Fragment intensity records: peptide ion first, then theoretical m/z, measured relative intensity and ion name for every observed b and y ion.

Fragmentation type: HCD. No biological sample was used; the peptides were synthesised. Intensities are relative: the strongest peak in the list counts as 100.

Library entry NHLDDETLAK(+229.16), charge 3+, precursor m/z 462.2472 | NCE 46
252.109 100 b2
365.193 18 b3
376.276 71 y1
447.313 95 y2
480.220 8 b4
560.397 11 y3
595.247 13 b5

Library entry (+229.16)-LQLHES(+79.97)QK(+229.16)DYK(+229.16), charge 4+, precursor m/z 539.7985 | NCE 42
343.254 27 b1
361.232 19 b4^2
376.276 25 y1
425.753 10 b5^2
471.313 100 b2
506.316 15 y4^2
539.339 76 y2
539.952 4 b9^3
570.345 13 y5^2
584.397 71 b3
654.366 14 y3
721.456 6 b4
850.498 2 b5

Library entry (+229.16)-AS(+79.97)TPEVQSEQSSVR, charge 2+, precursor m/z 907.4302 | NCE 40
175.119 82 y1
274.187 13 y2
301.207 100 b1
361.219 14 y3
448.251 17 y4
468.206 10 b2
569.253 4 b3
576.310 45 y5
623.307 3 y11^2
705.353 8 y6
792.385 20 y7
795.349 10 b5
894.417 7 b6
920.443 17 y8
1019.512 27 y9
1148.554 6 y10
1238.550 1 b9
1245.607 64 y11
1346.655 17 y12

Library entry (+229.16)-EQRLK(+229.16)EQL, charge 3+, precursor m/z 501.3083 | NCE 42
132.102 30 y1
260.160 7 y2
322.190 28 b3^2
359.213 100 b1
378.732 3 b4^2
389.203 2 y3
487.271 29 b2
508.327 7 y6^2
572.356 62 y7^2
621.882 10 b6^2
643.372 7 b3
746.461 22 y4
756.457 23 b4
859.545 14 y5

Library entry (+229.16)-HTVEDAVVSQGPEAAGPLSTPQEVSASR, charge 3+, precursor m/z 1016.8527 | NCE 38
175.119 21 y1
262.151 11 y2
367.229 29 b1
406.211 75 b5^2
420.220 31 y4
437.225 7 y8^2
441.730 73 b6^2
468.277 27 b2
491.264 22 b7^2
519.289 22 y5
567.345 22 b3
648.331 8 y6
676.854 10 b11^2
696.388 16 b4
811.415 80 b5
873.442 96 y8
882.452 94 b6
974.490 24 y9
981.520 100 b7
1061.522 32 y10
1080.589 54 b8
1167.621 11 b9
1174.606 10 y11
1271.659 43 y12
1295.679 17 b10
1328.680 74 y13
1399.718 34 y14

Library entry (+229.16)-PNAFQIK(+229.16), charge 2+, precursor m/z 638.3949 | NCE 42
376.276 100 y1
441.266 48 b2
489.360 40 y2
512.303 49 b3
617.418 29 y3
659.371 45 b4
764.487 17 y4
787.430 45 b5
835.524 10 y5
900.514 10 b6
949.567 7 y6

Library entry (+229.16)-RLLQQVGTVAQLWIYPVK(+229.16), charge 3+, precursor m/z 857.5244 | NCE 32
286.702 13 y3^2
368.234 9 y4^2
376.276 22 y1
434.782 2 b5^2
475.344 8 y2
484.316 2 b6^2
512.827 1 b7^2
563.351 10 b8^2
572.397 100 y3
612.885 15 b9^2
648.404 21 b10^2
712.433 89 b11^2
735.460 77 y4
740.498 2 b4
768.975 86 b12^2
848.544 45 y5
862.014 52 b13^2
868.557 2 b5
918.557 37 b14^2
967.625 3 b6
1000.088 12 b15^2
1024.646 1 b7
1034.624 23 y6
1125.694 3 b8
1147.708 7 y7
1224.763 5 b9
1275.766 3 y8
1295.800 8 b10
1346.803 3 y9
1423.858 9 b11
1536.942 12 b12
1723.022 3 b13
1836.106 2 b14

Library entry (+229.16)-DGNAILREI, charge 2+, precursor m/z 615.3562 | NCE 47
132.102 6 y1
345.197 23 b1
402.219 10 b2
417.246 13 y3
485.288 4 b7^2
516.262 70 b3
530.330 8 y4
549.809 2 b8^2
587.299 100 b4
700.383 31 b5
714.451 3 y6
813.467 7 b6
828.494 2 y7
885.515 24 y8

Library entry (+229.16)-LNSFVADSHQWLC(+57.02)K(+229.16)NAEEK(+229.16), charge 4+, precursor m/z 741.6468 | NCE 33
343.254 4 b1
376.276 8 y1
505.318 8 y2
544.329 4 b3
588.853 8 y6^2
600.814 24 b9^2
634.361 28 y3
663.352 52 y12^3
664.843 68 b10^2
668.868 40 y7^2
691.398 16 b4
701.695 4 y13^3
705.398 8 y4
715.715 8 b14^3
725.410 64 y8^2
753.730 8 b15^3
757.883 16 b11^2
758.396 16 y15^3
777.409 8 b16^3
790.466 12 b5
814.425 8 b12^2
818.450 100 y9^2
819.441 36 y5
861.503 4 b6
882.479 60 y10^2
951.009 8 y11^2
976.530 36 b7
1052.038 4 y13^2
1063.562 20 b8
1087.557 4 y14^2

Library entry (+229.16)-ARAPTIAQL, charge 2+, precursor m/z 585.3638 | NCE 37
132.102 11 y1
260.160 15 y2
301.207 4 b1
331.198 5 y3
363.727 37 b5^2
420.269 46 b6^2
455.787 89 b7^2
457.308 13 b2
519.817 100 b8^2
528.346 6 b3
642.382 3 y6
713.419 2 y7
726.446 17 b5
839.530 23 b6
869.520 2 y8
910.567 36 b7
1038.626 6 b8

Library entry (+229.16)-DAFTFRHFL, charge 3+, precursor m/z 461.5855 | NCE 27
132.102 4 y1
279.170 13 y2
345.197 4 b1
360.203 2 y5^2
410.727 4 y6^2
416.229 18 y3
484.264 31 b6^2
519.780 2 y8^2
552.793 100 b7^2
563.303 11 b3
572.330 4 y4
626.327 17 b8^2
664.350 3 b4
719.399 7 y5
820.446 4 y6
967.515 1 y7

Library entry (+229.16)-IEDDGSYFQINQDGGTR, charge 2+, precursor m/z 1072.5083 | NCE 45
175.119 41 y1
276.167 6 y2
333.188 5 y3
343.254 35 b1
390.210 100 y4
472.297 19 b2
505.237 6 y5
587.324 29 b3
633.295 2 y6
702.351 36 b4
747.338 6 y7
759.372 18 b5
846.404 34 b6
988.481 2 y9
1009.468 17 b7
1156.536 7 b8
1284.595 3 b9
1442.666 5 y13